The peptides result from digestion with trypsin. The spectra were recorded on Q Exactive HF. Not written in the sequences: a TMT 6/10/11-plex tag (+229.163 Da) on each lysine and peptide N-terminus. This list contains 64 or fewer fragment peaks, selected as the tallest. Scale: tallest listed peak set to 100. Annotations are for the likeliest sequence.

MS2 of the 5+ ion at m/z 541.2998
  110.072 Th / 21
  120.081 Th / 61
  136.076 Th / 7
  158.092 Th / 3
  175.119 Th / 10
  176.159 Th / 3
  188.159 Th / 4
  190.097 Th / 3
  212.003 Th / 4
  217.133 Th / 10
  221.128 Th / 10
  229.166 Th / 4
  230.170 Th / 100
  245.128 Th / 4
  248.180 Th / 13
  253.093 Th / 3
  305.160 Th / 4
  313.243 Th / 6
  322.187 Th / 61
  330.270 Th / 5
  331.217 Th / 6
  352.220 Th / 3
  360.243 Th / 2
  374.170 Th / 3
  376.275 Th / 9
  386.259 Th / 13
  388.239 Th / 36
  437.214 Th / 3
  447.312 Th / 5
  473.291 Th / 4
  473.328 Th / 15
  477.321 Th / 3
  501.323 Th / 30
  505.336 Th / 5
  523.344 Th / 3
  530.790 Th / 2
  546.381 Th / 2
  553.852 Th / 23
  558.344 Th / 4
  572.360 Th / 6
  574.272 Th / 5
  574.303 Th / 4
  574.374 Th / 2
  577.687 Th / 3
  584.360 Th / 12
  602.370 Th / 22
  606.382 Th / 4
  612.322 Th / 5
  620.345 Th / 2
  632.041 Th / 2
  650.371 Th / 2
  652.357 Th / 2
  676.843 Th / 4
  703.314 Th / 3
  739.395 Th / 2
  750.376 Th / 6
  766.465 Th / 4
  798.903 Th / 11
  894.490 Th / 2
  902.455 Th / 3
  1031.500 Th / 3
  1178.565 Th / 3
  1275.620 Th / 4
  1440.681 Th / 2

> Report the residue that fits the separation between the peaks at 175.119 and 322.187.
The distance between the peaks is 147.068, which fits the residue mass of phenylalanine (F), 147.068.

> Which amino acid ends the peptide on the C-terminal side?
Arginine, R.

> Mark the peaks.
y1 at 175.12, y2 at 322.19, y3 at 437.21, y4 at 574.27, y5 at 703.31, y6^2+ at 530.79, y7^2+ at 612.32, y8^2+ at 676.84, y9^2+ at 750.38, y10^2+ at 798.90, b1 at 331.22, b2 at 388.24, b3 at 501.32, b4 at 602.37, b6^2+ at 553.85, y1-17 at 158.09, y2-17 at 305.16, b4-18 at 584.36, a2 at 360.24, a3 at 473.33, a4 at 574.37, int PF-28 at 217.13, int PF at 245.13, int HD at 253.09, int PFE at 374.17, int FK at 505.34, int TFK at 606.38, int EYK at 650.37, int KEHD at 739.40, int PFEYK at 894.49, immonium H at 110.07, immonium F at 120.08, immonium Y at 136.08, tag ion at 230.17

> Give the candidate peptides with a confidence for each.
* TGITFKPFEYKEHDFR (prob. 99%)